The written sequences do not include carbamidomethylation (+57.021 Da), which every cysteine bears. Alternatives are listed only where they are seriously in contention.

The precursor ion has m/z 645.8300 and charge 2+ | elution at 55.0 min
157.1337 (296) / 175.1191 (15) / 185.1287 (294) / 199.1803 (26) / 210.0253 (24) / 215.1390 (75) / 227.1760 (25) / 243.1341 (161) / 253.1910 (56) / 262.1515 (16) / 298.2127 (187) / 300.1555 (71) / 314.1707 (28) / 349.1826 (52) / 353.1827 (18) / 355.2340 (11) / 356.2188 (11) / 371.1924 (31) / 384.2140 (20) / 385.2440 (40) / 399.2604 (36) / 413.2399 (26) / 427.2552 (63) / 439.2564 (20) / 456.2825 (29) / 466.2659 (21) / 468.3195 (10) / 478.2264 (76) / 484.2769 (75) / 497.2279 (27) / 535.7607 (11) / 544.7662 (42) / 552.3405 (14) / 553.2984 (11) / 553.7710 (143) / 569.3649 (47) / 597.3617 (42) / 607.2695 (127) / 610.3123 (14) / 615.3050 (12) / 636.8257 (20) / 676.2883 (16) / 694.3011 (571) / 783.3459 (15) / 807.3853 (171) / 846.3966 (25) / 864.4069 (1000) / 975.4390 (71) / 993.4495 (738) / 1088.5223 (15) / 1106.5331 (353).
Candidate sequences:
  ALLEGLSEESSR (prob. 99%)
PTMs: none | Chemical formula: C53H91N15O22 | Calculated monoisotopic mass: 1289.6463 Da | Precursor mass error: -0.7 ppm | Intensity explained: 94% | Protein: Acetyl-CoA synthetase (cbdbA1077, A0A916KMQ7) | Position in protein: 753-764 | Taxon: Dehalococcoides mccartyi | Neutral mass: 1289.645 Da | Stretches of unproven order: none
Matched peaks: {"175.1191": "y1", "262.1515": "y2", "349.1826": "y3", "478.2264": "y4", "607.2695": "y5", "694.3011": "y6", "807.3853": "y7", "864.4069": "y8", "993.4495": "y9", "497.2279": "y9²⁺", "1106.5331": "y10", "553.7710": "y10²⁺", "610.3123": "y11²⁺", "185.1287": "b2", "298.2127": "b3", "427.2552": "b4", "484.2769": "b5", "597.3617": "b6", "676.2883": "y6-H2O", "846.3966": "y8-H2O", "975.4390": "y9-H2O", "1088.5223": "y10-H2O", "544.7662": "y10-H2O²⁺", "466.2659": "b5-H2O", "157.1337": "a2", "399.2604": "a4", "456.2825": "a5", "569.3649": "a6", "636.8257": "parent-H2O²⁺", "199.1803": "internal-LL-CO", "215.1390": "internal-LE-CO", "227.1760": "internal-LL", "243.1341": "internal-LE", "300.1555": "internal-LEG", "356.2188": "internal-LLE", "413.2399": "internal-LLEG"}

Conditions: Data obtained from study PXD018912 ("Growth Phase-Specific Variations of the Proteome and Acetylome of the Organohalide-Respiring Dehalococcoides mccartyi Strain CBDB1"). The biological material was derived from Dehalococcoides mccartyi CBDB1. The study examines how the proteome and the lysine acetylome of the organohalide-respiring bacterium Dehalococcoides mccartyi strain CBDB1 change across growth phases when it grows on 1,2,3-trichlorobenzene. Triplicate cultures were harvested in exponential and stationary phase. A second experiment also covered the inoculum and a control culture without electron acceptor, alongside transcript quantification of reductive dehalogenase genes. Conditions of this sample: strain: CBDB1; material: cells; medium: carbonate-buffered synthetic medium with acetate, hydrogen and 1,2,3-trichlorobenzene. Proteins were cut into peptides with trypsin.